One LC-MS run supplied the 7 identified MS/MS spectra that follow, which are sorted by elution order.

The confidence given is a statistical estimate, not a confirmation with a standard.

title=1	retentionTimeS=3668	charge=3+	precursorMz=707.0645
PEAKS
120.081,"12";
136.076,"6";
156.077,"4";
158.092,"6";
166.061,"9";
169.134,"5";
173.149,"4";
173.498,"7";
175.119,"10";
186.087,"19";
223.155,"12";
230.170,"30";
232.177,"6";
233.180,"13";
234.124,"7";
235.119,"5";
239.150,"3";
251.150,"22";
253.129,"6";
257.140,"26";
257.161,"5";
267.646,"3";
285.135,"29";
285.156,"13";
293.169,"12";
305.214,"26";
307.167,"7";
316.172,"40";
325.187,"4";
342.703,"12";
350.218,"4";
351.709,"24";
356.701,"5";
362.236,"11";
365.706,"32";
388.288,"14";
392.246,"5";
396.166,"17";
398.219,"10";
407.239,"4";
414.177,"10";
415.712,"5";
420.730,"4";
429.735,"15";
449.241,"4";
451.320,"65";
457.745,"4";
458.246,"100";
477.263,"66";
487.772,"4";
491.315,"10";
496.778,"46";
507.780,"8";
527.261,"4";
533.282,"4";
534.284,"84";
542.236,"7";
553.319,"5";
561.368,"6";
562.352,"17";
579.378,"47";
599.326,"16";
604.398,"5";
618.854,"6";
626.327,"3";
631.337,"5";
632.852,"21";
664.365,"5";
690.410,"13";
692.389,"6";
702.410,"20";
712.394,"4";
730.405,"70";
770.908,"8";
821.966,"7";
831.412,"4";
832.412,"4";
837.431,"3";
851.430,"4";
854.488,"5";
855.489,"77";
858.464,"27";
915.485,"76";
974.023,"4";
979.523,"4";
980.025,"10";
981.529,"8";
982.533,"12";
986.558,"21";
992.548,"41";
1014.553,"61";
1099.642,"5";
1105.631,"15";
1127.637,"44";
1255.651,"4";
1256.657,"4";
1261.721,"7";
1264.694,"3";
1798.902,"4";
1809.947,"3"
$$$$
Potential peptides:
1) (tmtpro)-GDGPVQGVIHFEQK(tmtpro) (prob. 99%)
Bond coverage: 12 of 13
Observed mass: 2118.172 Da
What each peak is: b3 at 534.284; y4 at 855.489; b7 at 915.485; b5 at 730.405; b2 at 477.263; y1 at 451.320; b8 at 1014.553; y2 at 579.378; y5^2+ at 496.778; b9 at 1127.637; y5 at 992.548; int(HF) at 285.135; b6 at 858.464; int(HF-CO) at 257.140; tag ion at 305.214; int(IH) at 251.150; b10^2+ at 632.852; a8 at 986.558; a5 at 702.410; int(QG) at 186.087; y2-NH3 at 562.352; int(HFE-H2O) at 396.166; y6 at 1105.631; int(VQG) at 285.156; y3-H2O at 690.410; imm. F at 120.081; int(IH-CO) at 223.155; b1 at 362.236; int(IHF) at 398.219; int(HFE) at 414.177; b12^2+ at 770.908; y12^2+ at 821.966; y8 at 1261.721; int(HFEQ) at 542.236; y2-H2O at 561.368; int(QG-CO) at 158.092; b4 at 631.337; a9 at 1099.642; y6^2+ at 553.319; int(PVQ) at 325.187; int(GVIH) at 407.239; int(IHFE) at 527.261; b5-H2O at 712.394; y5-H2O^2+ at 487.772; int(VIH) at 350.218; b10 at 1264.694

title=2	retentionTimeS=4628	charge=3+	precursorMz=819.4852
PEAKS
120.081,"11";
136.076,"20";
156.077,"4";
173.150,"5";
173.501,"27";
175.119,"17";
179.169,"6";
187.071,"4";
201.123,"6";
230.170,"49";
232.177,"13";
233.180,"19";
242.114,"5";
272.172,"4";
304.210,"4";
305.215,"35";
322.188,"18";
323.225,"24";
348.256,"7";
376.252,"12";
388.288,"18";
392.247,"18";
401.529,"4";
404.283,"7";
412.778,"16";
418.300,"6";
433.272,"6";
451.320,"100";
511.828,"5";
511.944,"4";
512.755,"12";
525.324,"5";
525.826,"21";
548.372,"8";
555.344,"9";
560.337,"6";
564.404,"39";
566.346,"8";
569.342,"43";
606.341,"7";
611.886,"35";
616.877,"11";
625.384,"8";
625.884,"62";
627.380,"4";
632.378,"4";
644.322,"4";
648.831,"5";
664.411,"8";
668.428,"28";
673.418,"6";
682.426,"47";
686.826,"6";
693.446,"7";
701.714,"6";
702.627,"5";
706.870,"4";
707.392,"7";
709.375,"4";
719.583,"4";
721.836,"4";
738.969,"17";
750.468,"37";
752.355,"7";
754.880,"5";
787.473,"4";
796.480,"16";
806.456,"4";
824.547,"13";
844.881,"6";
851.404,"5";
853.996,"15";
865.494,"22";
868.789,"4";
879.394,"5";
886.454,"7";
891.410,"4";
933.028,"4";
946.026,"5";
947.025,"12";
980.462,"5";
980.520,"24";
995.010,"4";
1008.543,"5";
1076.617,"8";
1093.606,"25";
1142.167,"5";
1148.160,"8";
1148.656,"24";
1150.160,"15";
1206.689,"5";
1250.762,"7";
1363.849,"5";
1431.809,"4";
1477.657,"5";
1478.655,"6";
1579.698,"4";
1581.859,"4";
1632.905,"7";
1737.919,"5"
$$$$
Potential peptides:
1) (tmtpro)-SK(tmtpro)PESLILDDGELK(tmtpro) (prob. 99%)
Bond coverage: 12 of 13
From protein: Unconventional myosin-IXa (Myo9a, Q9Z1N3)
Observed mass: 2455.434 Da
What each peak is: y1 at 451.320; b6^2+ at 625.884; b7^2+ at 682.426; b5^2+ at 569.342; y2 at 564.404; y4 at 750.468; tag ion at 305.215; y7 at 1093.606; y6 at 980.520; y5 at 865.494; b4^2+ at 525.826; b1 at 392.247; b8^2+ at 738.969; b2^2+ at 412.778; b9^2+ at 796.480; b10^2+ at 853.996; b2 at 824.547; b12^2+ at 947.025; b6-H2O^2+ at 616.877; b6 at 1250.762; y12 at 1632.905; y3 at 693.446; b5-H2O^2+ at 560.337; int(SL) at 201.123; b7-H2O^2+ at 673.418; b7 at 1363.849; y8 at 1206.689; int(GE) at 187.071; b9-H2O^2+ at 787.473

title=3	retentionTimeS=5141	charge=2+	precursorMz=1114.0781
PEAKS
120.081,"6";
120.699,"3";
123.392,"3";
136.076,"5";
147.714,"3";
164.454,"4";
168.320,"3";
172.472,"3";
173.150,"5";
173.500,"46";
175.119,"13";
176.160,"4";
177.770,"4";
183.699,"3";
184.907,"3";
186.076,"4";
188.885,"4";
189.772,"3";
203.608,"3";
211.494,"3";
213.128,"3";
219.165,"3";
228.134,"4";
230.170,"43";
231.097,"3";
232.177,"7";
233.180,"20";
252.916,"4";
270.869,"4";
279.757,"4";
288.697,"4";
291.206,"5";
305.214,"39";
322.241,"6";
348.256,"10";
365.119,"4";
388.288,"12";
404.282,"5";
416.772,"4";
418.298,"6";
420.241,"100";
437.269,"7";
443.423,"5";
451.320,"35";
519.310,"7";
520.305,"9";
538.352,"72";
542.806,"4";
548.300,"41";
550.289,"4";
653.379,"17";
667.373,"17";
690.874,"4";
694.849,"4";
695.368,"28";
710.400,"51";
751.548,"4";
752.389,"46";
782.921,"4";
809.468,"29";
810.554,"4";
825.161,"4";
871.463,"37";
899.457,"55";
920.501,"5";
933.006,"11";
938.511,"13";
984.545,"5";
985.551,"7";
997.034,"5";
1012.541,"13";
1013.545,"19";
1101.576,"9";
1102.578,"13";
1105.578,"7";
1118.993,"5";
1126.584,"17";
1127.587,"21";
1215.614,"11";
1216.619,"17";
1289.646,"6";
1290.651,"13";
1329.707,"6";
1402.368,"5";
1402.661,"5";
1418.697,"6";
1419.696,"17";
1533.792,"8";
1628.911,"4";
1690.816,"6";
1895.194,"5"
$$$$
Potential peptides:
1) (tmtpro)-DQFGFINYEVGDSK(tmtpro) (prob. 99%)
Bond coverage: 13 of 13
Observed mass: 2226.142 Da
What each peak is: b1 at 420.241; y2 at 538.352; b5 at 899.457; y4 at 710.400; b4 at 752.389; b2 at 548.300; tag ion at 305.214; a5 at 871.463; y1 at 451.320; y5 at 809.468; b3 at 695.368; b7 isotope at 1127.587; y3 at 653.379; b7 at 1126.584; a3 at 667.373; y8 isotope at 1216.619; b6 at 1012.541; y6 at 938.511; y7 isotope at 1102.578; y8 at 1215.614; y7 at 1101.576; a2 at 520.305; imm. F at 120.081; b8 at 1289.646; b9 at 1418.697; a6 at 984.545; imm. Y at 136.076; y6-H2O at 920.501; int(IN) at 228.134

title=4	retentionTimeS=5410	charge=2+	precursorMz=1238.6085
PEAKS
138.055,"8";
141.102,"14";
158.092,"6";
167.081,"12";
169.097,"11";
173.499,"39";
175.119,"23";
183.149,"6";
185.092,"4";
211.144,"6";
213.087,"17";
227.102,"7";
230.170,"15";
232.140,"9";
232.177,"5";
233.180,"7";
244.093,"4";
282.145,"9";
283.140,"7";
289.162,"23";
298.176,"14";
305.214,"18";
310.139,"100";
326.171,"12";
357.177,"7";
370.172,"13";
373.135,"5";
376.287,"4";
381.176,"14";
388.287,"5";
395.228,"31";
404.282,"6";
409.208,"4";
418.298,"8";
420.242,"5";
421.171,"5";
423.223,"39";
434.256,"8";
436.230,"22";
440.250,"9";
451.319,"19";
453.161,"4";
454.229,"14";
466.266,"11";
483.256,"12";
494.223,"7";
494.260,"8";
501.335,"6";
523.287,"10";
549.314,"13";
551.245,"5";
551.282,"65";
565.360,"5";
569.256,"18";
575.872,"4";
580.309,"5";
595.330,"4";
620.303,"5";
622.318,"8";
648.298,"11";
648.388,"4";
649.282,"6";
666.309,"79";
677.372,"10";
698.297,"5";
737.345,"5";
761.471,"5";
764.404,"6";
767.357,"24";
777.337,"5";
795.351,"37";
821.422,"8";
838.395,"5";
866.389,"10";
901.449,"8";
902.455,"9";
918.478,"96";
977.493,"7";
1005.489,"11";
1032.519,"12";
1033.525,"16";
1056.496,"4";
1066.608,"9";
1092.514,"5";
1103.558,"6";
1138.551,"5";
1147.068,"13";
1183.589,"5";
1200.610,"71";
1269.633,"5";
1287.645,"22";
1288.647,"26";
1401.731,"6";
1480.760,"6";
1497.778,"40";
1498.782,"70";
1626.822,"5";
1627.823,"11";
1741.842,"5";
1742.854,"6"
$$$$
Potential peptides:
1) (ac)-AAPPDLQDEPLSPANPGSQLFGGR (prob. 99%)
Bond coverage: 19 of 23
From protein: Reticulon-1 (Rtn1, Q64548)
Observed mass: 2475.202 Da
What each peak is: int(PPD) at 310.139; y9 at 918.478; int(PPDLQD) at 666.309; y12 at 1200.610; y15 isotope at 1498.782; int(PPDLQ) at 551.282; y15 at 1497.778; int(PPDL) at 423.223; int(PLSP) at 395.228; y13 isotope at 1288.647; y3 at 289.162; y1 at 175.119; y13 at 1287.645; y4 at 436.230; int(PDLQD) at 569.256; int(PDLQ) at 454.229; int(PLS) at 298.176; int(APPD) at 381.176; y5 at 549.314; int(SPAN) at 370.172; int(PGSQL) at 483.256; y10 at 1032.519; int(PDL) at 326.171; b2-H2O at 167.081; int(PLSPA) at 466.266; y6 at 677.372; b3 at 282.145; y2 at 232.140; y8 at 821.422; y9-NH3 at 901.449; b5 at 494.223; int(DLQ) at 357.177; int(PAN) at 283.140; y7 at 764.404; y11 at 1103.558; y15-NH3 at 1480.760; y17 isotope at 1742.854; y1-NH3 at 158.092; y12-NH3 at 1183.589; y17 at 1741.842; int(PLSPAN) at 580.309; int(QDE) at 373.135; int(PDLQDE) at 698.297; y16 at 1626.822; y13-H2O at 1269.633; b2 at 185.092

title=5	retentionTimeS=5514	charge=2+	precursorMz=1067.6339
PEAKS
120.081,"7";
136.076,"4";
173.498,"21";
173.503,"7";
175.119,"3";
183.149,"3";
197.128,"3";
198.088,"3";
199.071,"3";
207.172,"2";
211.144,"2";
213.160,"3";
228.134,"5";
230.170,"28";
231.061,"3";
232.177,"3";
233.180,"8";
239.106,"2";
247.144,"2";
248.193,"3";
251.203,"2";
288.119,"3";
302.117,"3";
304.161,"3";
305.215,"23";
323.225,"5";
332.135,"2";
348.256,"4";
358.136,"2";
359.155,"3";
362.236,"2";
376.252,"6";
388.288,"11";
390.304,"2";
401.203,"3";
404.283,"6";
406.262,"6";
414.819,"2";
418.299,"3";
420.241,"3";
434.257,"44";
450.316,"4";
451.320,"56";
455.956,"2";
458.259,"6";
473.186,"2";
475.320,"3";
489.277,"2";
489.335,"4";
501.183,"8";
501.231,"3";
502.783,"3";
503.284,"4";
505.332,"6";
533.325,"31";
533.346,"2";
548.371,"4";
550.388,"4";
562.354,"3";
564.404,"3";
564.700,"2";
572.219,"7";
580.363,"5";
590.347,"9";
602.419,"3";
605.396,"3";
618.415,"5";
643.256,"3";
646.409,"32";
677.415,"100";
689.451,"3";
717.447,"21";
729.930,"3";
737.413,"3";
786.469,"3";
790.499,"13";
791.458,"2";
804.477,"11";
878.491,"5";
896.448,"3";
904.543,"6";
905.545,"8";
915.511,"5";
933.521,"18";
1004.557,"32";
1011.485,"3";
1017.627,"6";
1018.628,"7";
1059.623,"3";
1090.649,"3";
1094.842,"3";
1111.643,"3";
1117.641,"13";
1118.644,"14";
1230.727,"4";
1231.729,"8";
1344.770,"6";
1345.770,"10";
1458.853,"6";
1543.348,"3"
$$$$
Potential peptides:
1) (tmtpro)-EVLASEAILNIPEK(tmtpro) (prob. 99%)
Bond coverage: 13 of 13
From protein: CWF19-like protein 1 (Cwf19l1, A6JHE9)
Observed mass: 2133.253 Da
What each peak is: y3 at 677.415; y1 at 451.320; b1 at 434.257; b7 at 1004.557; b3 at 646.409; b2 at 533.325; tag ion at 305.215; b4 at 717.447; b6 at 933.521; b8 isotope at 1118.644; b8 at 1117.641; y4 at 790.499; b5 at 804.477; b10 isotope at 1345.770; y6 isotope at 1018.628; y5 at 904.543; a1 at 406.262; b10 at 1344.770; a2 at 505.332; y6 at 1017.627; b6-H2O at 915.511; int(LN) at 228.134; y2 at 580.363; a3 at 618.415; b9 at 1230.727; int(IP-CO) at 183.149; int(ASEA) at 359.155; b5-H2O at 786.469; y2-H2O at 562.354; int(VL) at 213.160; a4 at 689.451; int(LASE) at 401.203; int(ASE) at 288.119; int(IP) at 211.144

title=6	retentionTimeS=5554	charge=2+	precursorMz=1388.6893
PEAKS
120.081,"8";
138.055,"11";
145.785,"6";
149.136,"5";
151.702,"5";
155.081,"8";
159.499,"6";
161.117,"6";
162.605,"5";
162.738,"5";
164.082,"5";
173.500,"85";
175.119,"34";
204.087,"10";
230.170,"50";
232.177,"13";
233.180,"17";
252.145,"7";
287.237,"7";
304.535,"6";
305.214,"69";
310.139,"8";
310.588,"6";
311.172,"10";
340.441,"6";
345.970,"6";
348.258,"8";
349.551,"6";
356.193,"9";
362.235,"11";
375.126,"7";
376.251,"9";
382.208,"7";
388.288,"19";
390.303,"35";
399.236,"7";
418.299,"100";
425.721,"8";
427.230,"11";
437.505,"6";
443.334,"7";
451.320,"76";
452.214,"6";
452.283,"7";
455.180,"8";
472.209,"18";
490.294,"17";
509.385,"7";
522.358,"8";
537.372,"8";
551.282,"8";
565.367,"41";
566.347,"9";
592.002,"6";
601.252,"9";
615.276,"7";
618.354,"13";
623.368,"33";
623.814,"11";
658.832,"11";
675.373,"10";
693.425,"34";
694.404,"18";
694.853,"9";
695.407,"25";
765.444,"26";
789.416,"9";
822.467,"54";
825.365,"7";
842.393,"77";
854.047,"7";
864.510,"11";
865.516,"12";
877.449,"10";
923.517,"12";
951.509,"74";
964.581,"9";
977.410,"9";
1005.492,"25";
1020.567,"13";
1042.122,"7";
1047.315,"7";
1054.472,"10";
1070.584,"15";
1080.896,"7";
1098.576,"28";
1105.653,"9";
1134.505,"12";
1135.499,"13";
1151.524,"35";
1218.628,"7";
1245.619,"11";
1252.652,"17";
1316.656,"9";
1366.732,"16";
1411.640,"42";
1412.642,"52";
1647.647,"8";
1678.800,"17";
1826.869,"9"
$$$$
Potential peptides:
1) (tmtpro)-LFQEEFPGIPYPPDAAVEC(cam)HR (prob. 99%)
Bond coverage: 14 of 20
From protein: Hemopexin (Hpx, P20059)
Observed mass: 2775.364 Da
What each peak is: b1 at 418.299; y7 at 842.393; b5 at 951.509; tag ion at 305.214; b4 at 822.467; y12 isotope at 1412.642; y12 at 1411.640; b2 at 565.367; a1 at 390.303; y10 at 1151.524; y1 at 175.119; b3 at 693.425; b6 at 1098.576; y3 at 472.209; b8 at 1252.652; y15 at 1678.800; a6 at 1070.584; y10-NH3 at 1134.505; a5 at 923.517; y9 at 1054.472; y4 at 601.252; int(PPDAAV) at 551.282; a2 at 537.372; y3-NH3 at 455.180; imm. F at 120.081; int(PPD) at 310.139; y7-NH3 at 825.365; int(PPDAA) at 452.214

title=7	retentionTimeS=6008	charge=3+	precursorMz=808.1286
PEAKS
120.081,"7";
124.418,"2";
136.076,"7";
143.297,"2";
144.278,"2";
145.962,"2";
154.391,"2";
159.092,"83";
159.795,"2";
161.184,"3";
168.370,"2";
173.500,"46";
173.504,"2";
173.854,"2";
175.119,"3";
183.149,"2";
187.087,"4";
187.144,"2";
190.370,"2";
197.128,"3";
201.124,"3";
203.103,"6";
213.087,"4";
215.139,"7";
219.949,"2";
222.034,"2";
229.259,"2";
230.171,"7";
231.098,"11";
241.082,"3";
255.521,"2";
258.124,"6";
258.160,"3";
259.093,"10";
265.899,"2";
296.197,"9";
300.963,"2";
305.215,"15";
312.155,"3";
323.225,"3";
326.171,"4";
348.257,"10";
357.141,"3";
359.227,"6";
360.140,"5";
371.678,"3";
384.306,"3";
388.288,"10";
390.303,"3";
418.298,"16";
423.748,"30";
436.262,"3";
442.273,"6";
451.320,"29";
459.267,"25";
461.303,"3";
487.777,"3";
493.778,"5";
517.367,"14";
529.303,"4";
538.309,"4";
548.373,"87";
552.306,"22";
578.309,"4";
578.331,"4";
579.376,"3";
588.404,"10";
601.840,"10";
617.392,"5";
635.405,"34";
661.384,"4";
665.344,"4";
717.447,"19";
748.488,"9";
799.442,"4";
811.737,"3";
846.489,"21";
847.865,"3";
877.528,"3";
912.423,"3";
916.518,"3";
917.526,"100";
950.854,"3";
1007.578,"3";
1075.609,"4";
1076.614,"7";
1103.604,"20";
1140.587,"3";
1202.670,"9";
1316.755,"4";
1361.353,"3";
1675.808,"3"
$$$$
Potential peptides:
1) (tmtpro)-LVAEEAWVLTEELSPK(tmtpro) (prob. 99%)
Bond coverage: 13 of 15
Observed mass: 2421.364 Da
What each peak is: b6 at 917.526; y2 at 548.373; imm. W at 159.092; y3 at 635.405; y1 at 451.320; b5 at 846.489; b7 at 1103.604; b4 at 717.447; b1 at 418.298; tag ion at 305.215; b2 at 517.367; int(TE) at 231.098; b3 at 588.404; int(EE) at 259.093; y4 at 748.488; b8 at 1202.670; int(LT) at 215.139; int(AW) at 258.124; int(TE-CO) at 203.103; y3-H2O at 617.392; int(TEE) at 360.140; int(TE-H2O) at 213.087; a7 at 1075.609; int(LT-H2O) at 197.128; y5 at 877.528; a1 at 390.303; int(EE-H2O) at 241.082; int(LS) at 201.124; int(LT-CO) at 187.144

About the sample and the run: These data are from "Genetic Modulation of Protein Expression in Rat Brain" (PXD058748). This sample is of Rattus norvegicus origin. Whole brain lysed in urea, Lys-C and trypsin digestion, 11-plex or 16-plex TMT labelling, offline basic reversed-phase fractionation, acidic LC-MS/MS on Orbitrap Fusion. The sample: material: whole brain. Protein cleavage by trypsin. Run on Orbitrap Fusion, fragmented with HCD.